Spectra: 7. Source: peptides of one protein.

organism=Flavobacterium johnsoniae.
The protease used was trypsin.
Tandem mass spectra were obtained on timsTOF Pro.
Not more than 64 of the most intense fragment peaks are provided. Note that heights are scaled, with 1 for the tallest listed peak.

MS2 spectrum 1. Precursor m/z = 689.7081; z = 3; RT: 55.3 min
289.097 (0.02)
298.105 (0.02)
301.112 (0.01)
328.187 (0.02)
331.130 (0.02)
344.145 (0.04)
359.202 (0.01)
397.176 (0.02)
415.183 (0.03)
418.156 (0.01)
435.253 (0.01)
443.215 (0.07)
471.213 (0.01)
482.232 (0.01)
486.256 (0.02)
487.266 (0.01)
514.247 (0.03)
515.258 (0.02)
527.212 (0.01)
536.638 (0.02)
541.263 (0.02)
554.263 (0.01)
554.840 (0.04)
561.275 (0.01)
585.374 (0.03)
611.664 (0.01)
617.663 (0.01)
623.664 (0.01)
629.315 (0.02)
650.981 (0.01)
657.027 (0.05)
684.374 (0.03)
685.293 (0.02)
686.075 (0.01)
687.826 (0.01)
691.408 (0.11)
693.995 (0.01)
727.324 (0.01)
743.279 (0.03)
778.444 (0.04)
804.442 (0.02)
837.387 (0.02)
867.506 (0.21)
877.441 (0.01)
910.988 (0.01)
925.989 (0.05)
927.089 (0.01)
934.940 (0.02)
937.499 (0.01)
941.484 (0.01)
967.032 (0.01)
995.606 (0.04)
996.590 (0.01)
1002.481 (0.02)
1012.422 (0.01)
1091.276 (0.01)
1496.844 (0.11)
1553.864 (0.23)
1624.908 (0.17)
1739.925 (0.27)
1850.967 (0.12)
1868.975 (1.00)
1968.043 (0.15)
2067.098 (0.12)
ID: VVEDAGDSSVLKPGQIISPR, very strong
Assigned peaks:
289.097 (0.02) [?]
298.105 (0.02) [?]
301.112 (0.01) [?]
328.187 (0.02) [b(3)+]
331.130 (0.02) [?]
344.145 (0.04) [internal VED]
359.202 (0.01) [y(3)+]
397.176 (0.02) [?]
415.183 (0.03) [internal VEDA]
418.156 (0.01) [?]
435.253 (0.01) [?]
443.215 (0.07) [b(4)+]
471.213 (0.01) [?]
482.232 (0.01) [?]
486.256 (0.02) [a(5)+]
487.266 (0.01) [?]
514.247 (0.03) [b(5)+]
515.258 (0.02) [?]
527.212 (0.01) [?]
536.638 (0.02) [?]
541.263 (0.02) [?]
554.263 (0.01) [?]
554.840 (0.04) [y(10)++]
561.275 (0.01) [?]
585.374 (0.03) [y(5)+]
611.664 (0.01) [?]
617.663 (0.01) [?]
623.664 (0.01) [y(18)+++]
629.315 (0.02) [?]
650.981 (0.01) [?]
657.027 (0.05) [?]
684.374 (0.03) [?]
685.293 (0.02) [?]
686.075 (0.01) [?]
687.826 (0.01) [?]
691.408 (0.11) [y(13)++]
693.995 (0.01) [?]
727.324 (0.01) [?]
743.279 (0.03) [?]
778.444 (0.04) [?]
804.442 (0.02) [y(16)-NH3++]
837.387 (0.02) [?]
867.506 (0.21) [y(8)+]
877.441 (0.01) [?]
910.988 (0.01) [?]
925.989 (0.05) [y(18)-H2O++]
927.089 (0.01) [?]
934.940 (0.02) [?]
937.499 (0.01) [?]
941.484 (0.01) [?]
967.032 (0.01) [?]
995.606 (0.04) [y(9)+]
996.590 (0.01) [?]
1002.481 (0.02) [?]
1012.422 (0.01) [?]
1091.276 (0.01) [?]
1496.844 (0.11) [y(14)+]
1553.864 (0.23) [y(15)+]
1624.908 (0.17) [y(16)+]
1739.925 (0.27) [y(17)+]
1850.967 (0.12) [y(18)-H2O+]
1868.975 (1.00) [y(18)+]
1968.043 (0.15) [y(19)+]
2067.098 (0.12) [?]

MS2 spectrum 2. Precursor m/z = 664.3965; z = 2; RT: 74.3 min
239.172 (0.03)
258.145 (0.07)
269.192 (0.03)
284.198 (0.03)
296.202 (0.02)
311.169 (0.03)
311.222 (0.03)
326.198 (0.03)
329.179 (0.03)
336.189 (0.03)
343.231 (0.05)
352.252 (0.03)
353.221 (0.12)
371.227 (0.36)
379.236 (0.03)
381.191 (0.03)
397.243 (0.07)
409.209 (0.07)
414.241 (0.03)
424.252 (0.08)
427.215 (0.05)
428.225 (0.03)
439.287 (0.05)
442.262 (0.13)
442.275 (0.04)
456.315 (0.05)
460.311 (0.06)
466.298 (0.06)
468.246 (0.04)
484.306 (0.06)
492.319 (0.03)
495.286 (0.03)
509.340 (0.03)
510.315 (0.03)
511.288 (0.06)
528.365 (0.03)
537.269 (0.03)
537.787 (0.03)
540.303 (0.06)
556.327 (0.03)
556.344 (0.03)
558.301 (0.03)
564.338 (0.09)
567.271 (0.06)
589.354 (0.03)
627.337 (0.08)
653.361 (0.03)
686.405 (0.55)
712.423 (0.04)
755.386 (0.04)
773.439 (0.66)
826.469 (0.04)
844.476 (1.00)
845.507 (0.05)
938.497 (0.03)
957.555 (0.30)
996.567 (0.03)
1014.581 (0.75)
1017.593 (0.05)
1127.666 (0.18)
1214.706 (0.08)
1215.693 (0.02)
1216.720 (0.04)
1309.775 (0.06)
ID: ISIGLASPESILK, very strong
Assigned peaks:
239.172 (0.03) [?]
258.145 (0.07) [internal SIG]
269.192 (0.03) [?]
284.198 (0.03) [internal IGL]
296.202 (0.02) [?]
311.169 (0.03) [?]
311.222 (0.03) [?]
326.198 (0.03) [?]
329.179 (0.03) [internal GLAS]
336.189 (0.03) [?]
343.231 (0.05) [a(4)+]
352.252 (0.03) [?]
353.221 (0.12) [b(4)-H2O+]
371.227 (0.36) [b(4)+]
379.236 (0.03) [?]
381.191 (0.03) [?]
397.243 (0.07) [?]
409.209 (0.07) [?]
414.241 (0.03) [?]
424.252 (0.08) [?]
427.215 (0.05) [internal PESI]
428.225 (0.03) [?]
439.287 (0.05) [?]
442.262 (0.13) [?]
442.275 (0.04) [?]
456.315 (0.05) [a(5)+]
460.311 (0.06) [y(4)+]
466.298 (0.06) [b(5)-H2O+]
468.246 (0.04) [?]
484.306 (0.06) [b(5)+]
492.319 (0.03) [?]
495.286 (0.03) [?]
509.340 (0.03) [?]
510.315 (0.03) [?]
511.288 (0.06) [?]
528.365 (0.03) [?]
537.269 (0.03) [?]
537.787 (0.03) [?]
540.303 (0.06) [internal PESIL]
556.327 (0.03) [?]
556.344 (0.03) [?]
558.301 (0.03) [?]
564.338 (0.09) [y(11)++]
567.271 (0.06) [?]
589.354 (0.03) [y(5)+]
627.337 (0.08) [?]
653.361 (0.03) [?]
686.405 (0.55) [y(6)+]
712.423 (0.04) [?]
755.386 (0.04) [?]
773.439 (0.66) [y(7)+]
826.469 (0.04) [y(8)-H2O+]
844.476 (1.00) [y(8)+]
845.507 (0.05) [?]
938.497 (0.03) [?]
957.555 (0.30) [y(9)+]
996.567 (0.03) [y(10)-H2O+]
1014.581 (0.75) [y(10)+]
1017.593 (0.05) [?]
1127.666 (0.18) [y(11)+]
1214.706 (0.08) [y(12)+]
1215.693 (0.02) [?]
1216.720 (0.04) [?]
1309.775 (0.06) [?]

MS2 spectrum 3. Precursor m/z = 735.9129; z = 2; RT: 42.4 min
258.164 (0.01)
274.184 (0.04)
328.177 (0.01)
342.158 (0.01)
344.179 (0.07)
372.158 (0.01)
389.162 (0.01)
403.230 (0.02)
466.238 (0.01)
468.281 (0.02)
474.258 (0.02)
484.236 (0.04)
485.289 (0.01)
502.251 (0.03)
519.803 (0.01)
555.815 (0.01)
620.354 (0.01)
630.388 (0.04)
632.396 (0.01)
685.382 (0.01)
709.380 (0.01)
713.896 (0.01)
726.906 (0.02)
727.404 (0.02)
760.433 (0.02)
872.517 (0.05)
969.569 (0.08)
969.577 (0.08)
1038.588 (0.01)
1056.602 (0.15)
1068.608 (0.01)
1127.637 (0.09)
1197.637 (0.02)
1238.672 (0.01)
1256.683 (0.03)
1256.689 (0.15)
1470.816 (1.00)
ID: TIEASPIEKVEVR, very strong
Assigned peaks:
258.164 (0.01) [?]
274.184 (0.04) [y(2)+]
328.177 (0.01) [?]
342.158 (0.01) [?]
344.179 (0.07) [b(3)+]
372.158 (0.01) [?]
389.162 (0.01) [?]
403.230 (0.02) [y(3)+]
466.238 (0.01) [?]
468.281 (0.02) [internal PIEK]
474.258 (0.02) [?]
484.236 (0.04) [b(5)-H2O+]
485.289 (0.01) [y(8)++]
502.251 (0.03) [b(5)+]
519.803 (0.01) [y(9)-H2O++]
555.815 (0.01) [y(10)-NH3++]
620.354 (0.01) [?]
630.388 (0.04) [y(5)+]
632.396 (0.01) [?]
685.382 (0.01) [y(12)++]
709.380 (0.01) [?]
713.896 (0.01) [?]
726.906 (0.02) [precursor-H2O++]
727.404 (0.02) [precursor-NH3++]
760.433 (0.02) [?]
872.517 (0.05) [y(7)+]
969.569 (0.08) [y(8)+]
969.577 (0.08) [?]
1038.588 (0.01) [y(9)-H2O+]
1056.602 (0.15) [y(9)+]
1068.608 (0.01) [?]
1127.637 (0.09) [y(10)+]
1197.637 (0.02) [b(11)+]
1238.672 (0.01) [y(11)-H2O+]
1256.683 (0.03) [y(11)+]
1256.689 (0.15) [?]
1470.816 (1.00) [precursor+]

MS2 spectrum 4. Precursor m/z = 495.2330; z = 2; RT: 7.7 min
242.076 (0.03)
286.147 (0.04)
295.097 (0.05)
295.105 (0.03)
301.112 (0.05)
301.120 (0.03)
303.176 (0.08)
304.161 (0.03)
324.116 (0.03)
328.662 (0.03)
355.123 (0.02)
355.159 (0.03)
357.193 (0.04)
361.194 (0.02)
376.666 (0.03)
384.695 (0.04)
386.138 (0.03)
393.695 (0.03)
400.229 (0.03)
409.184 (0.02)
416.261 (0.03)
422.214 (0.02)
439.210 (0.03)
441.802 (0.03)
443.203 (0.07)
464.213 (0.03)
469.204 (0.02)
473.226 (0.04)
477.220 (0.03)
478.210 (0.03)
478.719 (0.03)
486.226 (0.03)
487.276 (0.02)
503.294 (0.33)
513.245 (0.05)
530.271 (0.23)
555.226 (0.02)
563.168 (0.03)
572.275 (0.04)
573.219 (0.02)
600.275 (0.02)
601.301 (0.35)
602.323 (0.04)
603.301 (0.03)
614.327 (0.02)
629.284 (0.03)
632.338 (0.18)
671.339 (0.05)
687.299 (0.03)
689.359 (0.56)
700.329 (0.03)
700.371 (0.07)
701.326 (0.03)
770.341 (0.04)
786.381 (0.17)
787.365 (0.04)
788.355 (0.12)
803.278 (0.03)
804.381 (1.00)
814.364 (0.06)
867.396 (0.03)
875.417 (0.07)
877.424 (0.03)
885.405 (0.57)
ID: NADGESLQR, very strong
Assigned peaks:
242.076 (0.03) [?]
286.147 (0.04) [y(2)-NH3+]
295.097 (0.05) [?]
295.105 (0.03) [?]
301.112 (0.05) [b(3)+]
301.120 (0.03) [?]
303.176 (0.08) [y(2)+]
304.161 (0.03) [?]
324.116 (0.03) [?]
328.662 (0.03) [?]
355.123 (0.02) [?]
355.159 (0.03) [?]
357.193 (0.04) [?]
361.194 (0.02) [?]
376.666 (0.03) [?]
384.695 (0.04) [?]
386.138 (0.03) [?]
393.695 (0.03) [y(7)-H2O++]
400.229 (0.03) [?]
409.184 (0.02) [?]
416.261 (0.03) [y(3)+]
422.214 (0.02) [?]
439.210 (0.03) [?]
441.802 (0.03) [?]
443.203 (0.07) [?]
464.213 (0.03) [?]
469.204 (0.02) [?]
473.226 (0.04) [?]
477.220 (0.03) [?]
478.210 (0.03) [?]
478.719 (0.03) [?]
486.226 (0.03) [precursor-H2O++]
487.276 (0.02) [?]
503.294 (0.33) [y(4)+]
513.245 (0.05) [?]
530.271 (0.23) [?]
555.226 (0.02) [?]
563.168 (0.03) [?]
572.275 (0.04) [?]
573.219 (0.02) [?]
600.275 (0.02) [?]
601.301 (0.35) [?]
602.323 (0.04) [?]
603.301 (0.03) [?]
614.327 (0.02) [y(5)-H2O+]
629.284 (0.03) [?]
632.338 (0.18) [y(5)+]
671.339 (0.05) [y(6)-H2O+]
687.299 (0.03) [b(7)+]
689.359 (0.56) [y(6)+]
700.329 (0.03) [?]
700.371 (0.07) [?]
701.326 (0.03) [?]
770.341 (0.04) [?]
786.381 (0.17) [y(7)-H2O+]
787.365 (0.04) [y(7)-NH3+]
788.355 (0.12) [?]
803.278 (0.03) [?]
804.381 (1.00) [y(7)+]
814.364 (0.06) [?]
867.396 (0.03) [?]
875.417 (0.07) [y(8)+]
877.424 (0.03) [?]
885.405 (0.57) [?]

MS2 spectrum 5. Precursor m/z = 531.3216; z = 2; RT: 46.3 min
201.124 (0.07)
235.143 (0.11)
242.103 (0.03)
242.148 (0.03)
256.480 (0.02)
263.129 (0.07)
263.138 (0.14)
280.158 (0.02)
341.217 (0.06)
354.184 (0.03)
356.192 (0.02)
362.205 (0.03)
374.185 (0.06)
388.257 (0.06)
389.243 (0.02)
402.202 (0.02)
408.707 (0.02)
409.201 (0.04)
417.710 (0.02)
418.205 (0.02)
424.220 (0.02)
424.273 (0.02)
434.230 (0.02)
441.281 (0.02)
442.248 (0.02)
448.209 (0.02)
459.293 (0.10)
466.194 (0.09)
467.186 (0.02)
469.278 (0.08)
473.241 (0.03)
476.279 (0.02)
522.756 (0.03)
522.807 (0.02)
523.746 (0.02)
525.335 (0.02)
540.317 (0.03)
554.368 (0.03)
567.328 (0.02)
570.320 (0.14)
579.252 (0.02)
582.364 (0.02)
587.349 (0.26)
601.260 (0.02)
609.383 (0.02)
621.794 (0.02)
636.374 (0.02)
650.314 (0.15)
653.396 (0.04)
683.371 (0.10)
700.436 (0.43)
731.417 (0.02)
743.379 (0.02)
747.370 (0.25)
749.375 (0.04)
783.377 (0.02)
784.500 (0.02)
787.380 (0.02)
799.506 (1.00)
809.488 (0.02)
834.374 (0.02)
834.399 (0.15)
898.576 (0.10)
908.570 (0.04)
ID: YVVIQAGIAK, very strong
Assigned peaks:
201.124 (0.07) [y(2)-NH3+]
235.143 (0.11) [a(2)+]
242.103 (0.03) [?]
242.148 (0.03) [internal IQ]
256.480 (0.02) [?]
263.129 (0.07) [?]
263.138 (0.14) [b(2)+]
280.158 (0.02) [?]
341.217 (0.06) [internal VIQ]
354.184 (0.03) [?]
356.192 (0.02) [?]
362.205 (0.03) [b(3)+]
374.185 (0.06) [?]
388.257 (0.06) [y(4)+]
389.243 (0.02) [?]
402.202 (0.02) [?]
408.707 (0.02) [?]
409.201 (0.04) [?]
417.710 (0.02) [?]
418.205 (0.02) [?]
424.220 (0.02) [?]
424.273 (0.02) [?]
434.230 (0.02) [?]
441.281 (0.02) [y(9)-NH3++]
442.248 (0.02) [?]
448.209 (0.02) [?]
459.293 (0.10) [y(5)+]
466.194 (0.09) [?]
467.186 (0.02) [?]
469.278 (0.08) [?]
473.241 (0.03) [?]
476.279 (0.02) [?]
522.756 (0.03) [?]
522.807 (0.02) [precursor-NH3++]
523.746 (0.02) [?]
525.335 (0.02) [?]
540.317 (0.03) [?]
554.368 (0.03) [?]
567.328 (0.02) [?]
570.320 (0.14) [y(6)-NH3+]
579.252 (0.02) [?]
582.364 (0.02) [?]
587.349 (0.26) [y(6)+]
601.260 (0.02) [?]
609.383 (0.02) [?]
621.794 (0.02) [?]
636.374 (0.02) [?]
650.314 (0.15) [?]
653.396 (0.04) [?]
683.371 (0.10) [?]
700.436 (0.43) [y(7)+]
731.417 (0.02) [b(7)+]
743.379 (0.02) [?]
747.370 (0.25) [?]
749.375 (0.04) [?]
783.377 (0.02) [?]
784.500 (0.02) [?]
787.380 (0.02) [?]
799.506 (1.00) [y(8)+]
809.488 (0.02) [?]
834.374 (0.02) [?]
834.399 (0.15) [?]
898.576 (0.10) [y(9)+]
908.570 (0.04) [?]
Likely also present: DLSPLAGM(+15.99)DK (2+, m/z 531.76): y(4)+ 466.194, y(6)+ 650.314, y(7)+ 747.370, y(8)+ 834.399

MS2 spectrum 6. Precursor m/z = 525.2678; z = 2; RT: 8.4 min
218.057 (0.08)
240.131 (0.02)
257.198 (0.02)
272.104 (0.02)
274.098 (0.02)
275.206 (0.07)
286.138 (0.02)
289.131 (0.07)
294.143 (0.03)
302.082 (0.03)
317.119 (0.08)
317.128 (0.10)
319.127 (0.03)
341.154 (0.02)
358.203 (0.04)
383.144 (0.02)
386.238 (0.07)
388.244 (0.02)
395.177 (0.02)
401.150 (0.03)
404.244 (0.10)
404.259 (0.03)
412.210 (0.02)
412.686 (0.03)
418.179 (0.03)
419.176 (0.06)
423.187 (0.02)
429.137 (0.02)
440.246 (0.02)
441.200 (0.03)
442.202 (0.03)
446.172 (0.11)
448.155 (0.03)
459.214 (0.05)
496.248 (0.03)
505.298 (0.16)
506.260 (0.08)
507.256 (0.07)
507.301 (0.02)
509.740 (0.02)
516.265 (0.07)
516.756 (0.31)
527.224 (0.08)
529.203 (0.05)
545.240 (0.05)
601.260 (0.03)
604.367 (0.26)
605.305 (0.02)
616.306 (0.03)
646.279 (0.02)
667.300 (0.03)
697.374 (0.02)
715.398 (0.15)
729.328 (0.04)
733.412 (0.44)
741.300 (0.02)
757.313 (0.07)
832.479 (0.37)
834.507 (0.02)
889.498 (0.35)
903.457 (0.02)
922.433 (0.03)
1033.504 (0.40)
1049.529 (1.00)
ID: C(+57.02)GVEVTEKK, very strong
Assigned peaks:
218.057 (0.08) [b(2)+]
240.131 (0.02) [?]
257.198 (0.02) [y(2)-H2O+]
272.104 (0.02) [?]
274.098 (0.02) [?]
275.206 (0.07) [y(2)+]
286.138 (0.02) [internal GVE]
289.131 (0.07) [a(3)+]
294.143 (0.03) [?]
302.082 (0.03) [?]
317.119 (0.08) [?]
317.128 (0.10) [b(3)+]
319.127 (0.03) [?]
341.154 (0.02) [?]
358.203 (0.04) [y(6)-H2O++]
383.144 (0.02) [?]
386.238 (0.07) [y(3)-H2O+]
388.244 (0.02) [?]
395.177 (0.02) [?]
401.150 (0.03) [?]
404.244 (0.10) [y(3)+]
404.259 (0.03) [?]
412.210 (0.02) [?]
412.686 (0.03) [?]
418.179 (0.03) [?]
419.176 (0.06) [?]
423.187 (0.02) [?]
429.137 (0.02) [?]
440.246 (0.02) [?]
441.200 (0.03) [?]
442.202 (0.03) [?]
446.172 (0.11) [b(4)+]
448.155 (0.03) [?]
459.214 (0.05) [?]
496.248 (0.03) [?]
505.298 (0.16) [y(4)+]
506.260 (0.08) [?]
507.256 (0.07) [?]
507.301 (0.02) [?]
509.740 (0.02) [?]
516.265 (0.07) [precursor-H2O++]
516.756 (0.31) [precursor-NH3++]
527.224 (0.08) [b(5)-H2O+]
529.203 (0.05) [?]
545.240 (0.05) [b(5)+]
601.260 (0.03) [?]
604.367 (0.26) [y(5)+]
605.305 (0.02) [?]
616.306 (0.03) [?]
646.279 (0.02) [b(6)+]
667.300 (0.03) [?]
697.374 (0.02) [?]
715.398 (0.15) [y(6)-H2O+]
729.328 (0.04) [?]
733.412 (0.44) [y(6)+]
741.300 (0.02) [?]
757.313 (0.07) [b(7)-H2O+]
832.479 (0.37) [y(7)+]
834.507 (0.02) [?]
889.498 (0.35) [y(8)+]
903.457 (0.02) [?]
922.433 (0.03) [?]
1033.504 (0.40) [?]
1049.529 (1.00) [precursor+]

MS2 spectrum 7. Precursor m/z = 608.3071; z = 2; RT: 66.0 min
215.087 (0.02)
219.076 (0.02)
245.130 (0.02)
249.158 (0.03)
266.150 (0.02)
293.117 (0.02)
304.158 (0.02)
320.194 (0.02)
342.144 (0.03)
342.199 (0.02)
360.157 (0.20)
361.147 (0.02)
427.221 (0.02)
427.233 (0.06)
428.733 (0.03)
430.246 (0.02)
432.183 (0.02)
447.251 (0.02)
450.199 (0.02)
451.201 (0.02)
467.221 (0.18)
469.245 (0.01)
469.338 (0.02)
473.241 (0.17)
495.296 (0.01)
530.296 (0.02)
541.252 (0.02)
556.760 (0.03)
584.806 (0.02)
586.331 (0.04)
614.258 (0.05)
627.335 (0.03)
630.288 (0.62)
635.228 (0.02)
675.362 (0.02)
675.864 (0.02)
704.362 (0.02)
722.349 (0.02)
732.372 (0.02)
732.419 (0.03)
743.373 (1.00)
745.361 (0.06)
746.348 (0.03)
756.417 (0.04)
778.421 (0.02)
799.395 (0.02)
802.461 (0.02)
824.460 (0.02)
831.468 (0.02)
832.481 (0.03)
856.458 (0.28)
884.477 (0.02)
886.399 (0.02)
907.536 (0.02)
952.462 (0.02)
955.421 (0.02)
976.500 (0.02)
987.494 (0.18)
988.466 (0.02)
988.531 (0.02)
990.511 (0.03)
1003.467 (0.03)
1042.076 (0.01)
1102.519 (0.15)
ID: LDMIIYYER, very strong
Assigned peaks:
215.087 (0.02) [?]
219.076 (0.02) [?]
245.130 (0.02) [internal MI]
249.158 (0.03) [?]
266.150 (0.02) [?]
293.117 (0.02) [?]
304.158 (0.02) [y(2)+]
320.194 (0.02) [?]
342.144 (0.03) [b(3)-H2O+]
342.199 (0.02) [?]
360.157 (0.20) [b(3)+]
361.147 (0.02) [?]
427.221 (0.02) [?]
427.233 (0.06) [?]
428.733 (0.03) [y(6)++]
430.246 (0.02) [?]
432.183 (0.02) [?]
447.251 (0.02) [?]
450.199 (0.02) [y(3)-NH3+]
451.201 (0.02) [?]
467.221 (0.18) [y(3)+]
469.245 (0.01) [?]
469.338 (0.02) [?]
473.241 (0.17) [b(4)+]
495.296 (0.01) [?]
530.296 (0.02) [?]
541.252 (0.02) [?]
556.760 (0.03) [?]
584.806 (0.02) [?]
586.331 (0.04) [b(5)+]
614.258 (0.05) [?]
627.335 (0.03) [?]
630.288 (0.62) [y(4)+]
635.228 (0.02) [?]
675.362 (0.02) [?]
675.864 (0.02) [?]
704.362 (0.02) [?]
722.349 (0.02) [?]
732.372 (0.02) [?]
732.419 (0.03) [?]
743.373 (1.00) [y(5)+]
745.361 (0.06) [?]
746.348 (0.03) [?]
756.417 (0.04) [?]
778.421 (0.02) [?]
799.395 (0.02) [?]
802.461 (0.02) [?]
824.460 (0.02) [?]
831.468 (0.02) [?]
832.481 (0.03) [?]
856.458 (0.28) [y(6)+]
884.477 (0.02) [?]
886.399 (0.02) [?]
907.536 (0.02) [?]
952.462 (0.02) [?]
955.421 (0.02) [?]
976.500 (0.02) [?]
987.494 (0.18) [y(7)+]
988.466 (0.02) [?]
988.531 (0.02) [?]
990.511 (0.03) [?]
1003.467 (0.03) [?]
1042.076 (0.01) [?]
1102.519 (0.15) [y(8)+]

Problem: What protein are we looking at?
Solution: DNA-directed RNA polymerase subunit beta' (rpoC, A5FIJ4).

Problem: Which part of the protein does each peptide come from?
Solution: ISIGLASPESILK (20-32), CGVEVTEKK (88-96), LDMIIYYER (135-143), YVVIQAGIAK (144-153), NADGESLQR (154-162), TIEASPIEKVEVR (886-898), VVEDAGDSSVLKPGQIISPR (1303-1322).

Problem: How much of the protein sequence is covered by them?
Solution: Coverage: 83 of 1436 residues, 6%.